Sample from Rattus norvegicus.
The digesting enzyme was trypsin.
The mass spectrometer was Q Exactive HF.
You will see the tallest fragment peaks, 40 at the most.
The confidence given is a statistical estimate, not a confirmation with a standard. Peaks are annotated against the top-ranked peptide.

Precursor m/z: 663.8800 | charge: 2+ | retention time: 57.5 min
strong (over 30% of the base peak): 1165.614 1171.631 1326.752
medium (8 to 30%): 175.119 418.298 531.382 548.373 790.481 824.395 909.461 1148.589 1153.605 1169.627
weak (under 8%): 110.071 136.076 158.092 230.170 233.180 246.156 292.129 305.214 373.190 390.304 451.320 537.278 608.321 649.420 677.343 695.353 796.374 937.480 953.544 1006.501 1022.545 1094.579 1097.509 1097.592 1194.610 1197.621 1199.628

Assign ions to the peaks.
175.12,y1+
246.16,y2+
537.28,y4+
796.37,y6+
909.46,y7+
418.30,b1+
531.38,b2+
790.48,b4+
953.54,b5+
158.09,y1-NH3+
390.30,a1+
1326.75,p+
136.08,imm. Y
305.21,whole tag

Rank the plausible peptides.
[TMTpro]-ILMQYQAR
Certainty: 99%

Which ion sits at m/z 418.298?
Peak m/z 418.298 -> b1+: the first residue (I), charge 1+.